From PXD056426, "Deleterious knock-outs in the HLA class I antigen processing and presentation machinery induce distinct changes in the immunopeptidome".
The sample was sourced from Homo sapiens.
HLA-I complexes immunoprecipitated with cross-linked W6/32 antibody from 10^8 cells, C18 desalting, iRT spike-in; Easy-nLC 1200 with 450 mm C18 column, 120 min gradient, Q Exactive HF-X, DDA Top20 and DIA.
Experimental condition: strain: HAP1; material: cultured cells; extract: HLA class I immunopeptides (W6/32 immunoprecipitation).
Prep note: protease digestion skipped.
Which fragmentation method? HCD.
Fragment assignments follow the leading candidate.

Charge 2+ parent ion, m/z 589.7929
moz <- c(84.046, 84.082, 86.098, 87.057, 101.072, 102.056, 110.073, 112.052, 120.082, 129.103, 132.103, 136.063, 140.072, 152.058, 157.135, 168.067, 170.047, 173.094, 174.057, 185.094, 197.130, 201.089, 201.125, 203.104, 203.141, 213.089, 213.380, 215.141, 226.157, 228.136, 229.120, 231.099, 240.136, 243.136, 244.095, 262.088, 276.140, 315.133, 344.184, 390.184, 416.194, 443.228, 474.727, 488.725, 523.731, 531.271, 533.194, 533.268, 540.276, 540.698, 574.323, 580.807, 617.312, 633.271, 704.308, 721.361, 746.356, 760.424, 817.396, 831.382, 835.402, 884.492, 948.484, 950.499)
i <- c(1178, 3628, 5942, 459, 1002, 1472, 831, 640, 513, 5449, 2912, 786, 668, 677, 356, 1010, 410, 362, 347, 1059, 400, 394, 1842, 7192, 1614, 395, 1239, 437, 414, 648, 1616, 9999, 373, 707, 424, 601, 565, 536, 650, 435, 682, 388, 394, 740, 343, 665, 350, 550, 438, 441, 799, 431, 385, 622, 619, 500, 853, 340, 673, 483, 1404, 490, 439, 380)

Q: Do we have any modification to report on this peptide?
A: Yes. Modification entry: oxidation on M5.

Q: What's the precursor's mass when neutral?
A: 1177.571 Da, i.e. (m/z − 1.00728) × 2.

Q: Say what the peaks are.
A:
132.103 → y1 +L
203.141 → y2 +A
574.323 → y5 +KNE
721.361 → y6 +M(ox)
835.402 → y7 +N
948.484 → y8 +I
231.099 → b2 +TE
344.184 → b3 +I
488.725 → b8^2+
817.396 → y7-18
884.492 → y8-64
213.089 → b2-18
203.104 → a2
173.094 → internal EA-28
201.089 → internal EA
215.141 → internal EI-28
228.136 → internal IN
243.136 → internal EI
244.095 → internal NE
262.088 → internal NM(ox)
276.140 → internal M(ox)K
315.133 → internal NEA
390.184 → internal NM(ox)K
443.228 → internal KNEA
84.046 → Imm-E-18
84.082 → Imm-K-17
86.098 → Imm-L/I
87.057 → Imm-N
102.056 → Imm-E

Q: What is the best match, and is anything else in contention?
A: TEINM(ox)KNEAL, probability 90%

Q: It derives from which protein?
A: Leucine-rich repeat-containing protein 49 (LRRC49, Q8IUZ0), residues 640 to 649.

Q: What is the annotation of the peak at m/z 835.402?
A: The ion at m/z 835.402 is y7, corresponding to the last 7 residues (NMKNEAL), charge 1+.

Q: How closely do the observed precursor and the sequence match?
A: Since the calculated m/z is 589.7897, the error works out to +5.4 ppm.